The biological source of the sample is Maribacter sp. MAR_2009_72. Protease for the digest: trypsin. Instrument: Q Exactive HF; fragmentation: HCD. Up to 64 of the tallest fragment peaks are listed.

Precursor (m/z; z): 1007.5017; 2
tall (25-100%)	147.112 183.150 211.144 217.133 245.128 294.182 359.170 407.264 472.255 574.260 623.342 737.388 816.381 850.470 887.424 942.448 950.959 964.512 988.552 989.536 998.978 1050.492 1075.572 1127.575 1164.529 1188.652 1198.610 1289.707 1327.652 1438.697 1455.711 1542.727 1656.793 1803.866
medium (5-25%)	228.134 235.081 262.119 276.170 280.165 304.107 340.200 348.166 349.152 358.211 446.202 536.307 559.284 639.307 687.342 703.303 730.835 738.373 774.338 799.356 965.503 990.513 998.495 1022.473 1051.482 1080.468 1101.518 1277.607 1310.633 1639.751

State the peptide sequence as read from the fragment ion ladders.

With m/z 1007.5017 and charge 2+, the precursor has a neutral mass of 2012.989 Da.

y series | from C-terminus | start H2O + H+ (19.018):
y1 147.112: +128.094 = K
y2 294.182: +147.070 = F
y3 407.264: +113.082 = L/I
y4 536.307: +129.043 = E
y5 623.342: +87.035 = S
y6 737.388: +114.046 = N
y7 850.470: +113.082 = L/I
y8 964.512: +114.042 = N
y9 1127.575: +163.063 = Y
y10 1198.610: +71.035 = A
y11 1327.652: +129.042 = E
y12 1455.711: +128.059 = Q
y13 1542.727: +87.016 = S
Remaining mass between the last y ion and MH+: 471.27 = a gap (residues unknown)

b ladder from the N-terminus, baseline proton = 1.007:
b2 211.144: +210.137 = a gap that may be L/I + P (this step gives no order)
b3 358.211: +147.067 = F
b4 472.255: +114.044 = N
b5 559.284: +87.029 = S
b6 687.342: +128.058 = Q
b7 816.381: +129.039 = E
b8 887.424: +71.043 = A
b9 1050.492: +163.068 = Y
b10 1164.529: +114.037 = N
b11 1277.607: +113.078 = L/I

That gives (210.137 Da)FNSQEAYNLNSELFK; these steps do not settle the rest. I and L are not distinguished.

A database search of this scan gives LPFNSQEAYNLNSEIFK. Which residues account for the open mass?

210.137 = LP (calculated 210.137)
Peptide mass: 2012.984 Da (calculated).

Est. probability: 0.99
Ions assigned: y2 (294.182) | y9 (1127.575) | y10 (1198.610) | y8 (964.512) | y11 (1327.652) | y13 (1542.727) | b2 (211.144) | int(PFN) (359.170) | a2 (183.150) | y3 (407.264) | y15 (1803.866) | y6 (737.388) | y16(2+) (950.959) | y14 (1656.793) | y5 (623.342) | parent-NH3(2+) (998.978) | y1 (147.112) | int(PFNSQ) (574.260) | b10 (1164.529) | y12 (1455.711) | b4 (472.255) | int(PF) (245.128) | int(PF-CO) (217.133) | y7 (850.470) | y12-NH3 (1438.697) | b8 (887.424) | b7 (816.381) | b9 (1050.492) | y16-NH3(2+) (942.448) | parent-H2O(2+) (998.495) | b3 (358.211) | int(NL) (228.134) | b7-NH3 (799.356) | int(PFNSQE) (703.303) | b6 (687.342) | y4 (536.307) | int(FN) (262.119) | b5 (559.284) | b11 (1277.607) | y14-NH3 (1639.751) | int(FNS) (349.152) | y11-NH3 (1310.633) | y2-H2O (276.170) | b3-H2O (340.200) | int(PFNS) (446.202)